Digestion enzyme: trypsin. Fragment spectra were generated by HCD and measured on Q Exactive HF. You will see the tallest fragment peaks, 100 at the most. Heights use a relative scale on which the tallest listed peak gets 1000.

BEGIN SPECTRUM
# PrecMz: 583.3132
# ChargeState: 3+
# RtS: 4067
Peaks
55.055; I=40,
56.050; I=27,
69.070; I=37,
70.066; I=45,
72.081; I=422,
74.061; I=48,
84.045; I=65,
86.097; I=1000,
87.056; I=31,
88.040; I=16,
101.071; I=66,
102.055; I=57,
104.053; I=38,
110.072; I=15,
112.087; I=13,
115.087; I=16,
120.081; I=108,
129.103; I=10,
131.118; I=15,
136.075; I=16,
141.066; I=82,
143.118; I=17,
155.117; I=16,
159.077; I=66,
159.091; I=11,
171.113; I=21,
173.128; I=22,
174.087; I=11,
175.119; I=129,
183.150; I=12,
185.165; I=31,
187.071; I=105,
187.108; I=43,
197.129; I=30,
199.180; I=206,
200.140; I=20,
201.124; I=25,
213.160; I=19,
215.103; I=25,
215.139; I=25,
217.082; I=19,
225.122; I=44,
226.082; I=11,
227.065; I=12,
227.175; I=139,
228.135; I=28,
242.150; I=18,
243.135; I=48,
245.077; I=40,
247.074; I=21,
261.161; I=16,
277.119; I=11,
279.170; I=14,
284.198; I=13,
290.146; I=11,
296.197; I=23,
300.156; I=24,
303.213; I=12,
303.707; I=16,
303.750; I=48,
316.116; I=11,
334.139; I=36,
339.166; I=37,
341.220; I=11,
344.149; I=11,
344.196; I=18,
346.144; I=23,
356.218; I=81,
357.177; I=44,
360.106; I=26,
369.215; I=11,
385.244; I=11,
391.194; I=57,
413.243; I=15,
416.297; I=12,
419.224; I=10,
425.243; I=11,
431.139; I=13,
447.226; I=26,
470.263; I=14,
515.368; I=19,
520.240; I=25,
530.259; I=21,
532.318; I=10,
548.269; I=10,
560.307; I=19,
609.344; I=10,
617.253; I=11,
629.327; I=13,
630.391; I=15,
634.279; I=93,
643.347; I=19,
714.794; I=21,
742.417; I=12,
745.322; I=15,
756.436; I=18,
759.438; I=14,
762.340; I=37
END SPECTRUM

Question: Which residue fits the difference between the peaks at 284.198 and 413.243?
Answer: A residue mass of 129.043, that of glutamate (E), matches the observed gap of 129.045.

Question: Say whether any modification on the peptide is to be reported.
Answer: No modifications to list.

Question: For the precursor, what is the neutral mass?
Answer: The neutral mass is 1746.918 Da, from (m/z − 1.00728) × 3.

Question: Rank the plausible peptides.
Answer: ILGEFLTVIQNETDR - secure

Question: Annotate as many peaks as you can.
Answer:
- imm. V, 72.081
- imm. T, 74.061
- imm. E-H2O, 84.045
- imm. L/I, 86.097
- imm. N, 87.056
- imm. D, 88.040
- imm. Q, 101.071
- imm. E, 102.055
- imm. R-NH3, 112.087
- imm. F, 120.081
- int. LG-CO, 143.118
- int. GE-CO, 159.077
- int. LG, 171.113
- int. TV-CO, 173.128
- y1, 175.119
- int. VI-CO, 185.165
- int. GE, 187.071
- int. LT-H2O, 197.129
- a2, 199.180
- int. TV, 201.124
- int. VI, 213.160
- int. LT, 215.139
- int. TD, 217.082
- b2, 227.175
- int. IQ, 242.150
- int. FL, 261.161
- int. EF, 277.119
- b3, 284.198
- y2, 290.146
- int. LGE, 300.156
- int. GEF, 334.139
- int. VIQ, 341.220
- a4, 385.244
- y3, 391.194
- b4, 413.243
- int. LGEF, 447.226
- y4, 520.240
- b5, 560.307
- y5-NH3, 617.253
- y5, 634.279
- b7-H2O, 756.436
- y6, 762.340

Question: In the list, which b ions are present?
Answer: b2, b3, b4 and b5.

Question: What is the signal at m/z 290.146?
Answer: For m/z 290.146, the assignment is y2: the last 2 residues (DR), charge 1+.

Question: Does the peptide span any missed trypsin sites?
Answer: The peptide contains none.

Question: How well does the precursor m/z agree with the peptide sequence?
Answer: The computed m/z is 583.3123; the error is therefore +1.5 ppm.